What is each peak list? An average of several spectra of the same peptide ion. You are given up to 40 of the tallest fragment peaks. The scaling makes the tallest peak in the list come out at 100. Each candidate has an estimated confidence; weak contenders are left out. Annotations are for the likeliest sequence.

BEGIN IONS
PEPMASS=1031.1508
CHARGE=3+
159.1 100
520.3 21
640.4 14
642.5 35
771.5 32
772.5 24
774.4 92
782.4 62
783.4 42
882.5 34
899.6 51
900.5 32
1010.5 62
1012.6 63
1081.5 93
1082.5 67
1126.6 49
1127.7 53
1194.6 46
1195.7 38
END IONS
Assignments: 782.4: y6+; 1010.5: y8+ +EV; 1081.5: y9+ +A; 1194.6: y10+ +L; 642.5: b6+; 899.6: b9+ +EGA; 1012.6: b10+ +I; 1126.6: b11+ +N; 520.3: y4-H2O+; 882.5: b9-NH3+; 159.1: W immonium; 900.5: b9+ isotope; 1082.5: y9+ isotope; 1195.7: y10+ isotope
Sequence: KIDDAVEGAINWLDN[+0.9840]NQLAEVDEFEDK
Match probability: 0.25
Competing matches: KIDDAVEGAIN[+0.9840]WLDNNQLAEVDEFEDK (confidence 0.25); KIDDAVEGAINWLDNN[+0.9840]QLAEVDEFEDK (confidence 0.20); KIDDAVEGAINWLDNNQ[+0.9840]LAEVDEFEDK (confidence 0.15)

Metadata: The sample was sourced from Zea mays. Fragmentation = HCD. Low-resolution MS/MS; allow 0.5 m/z on fragment masses.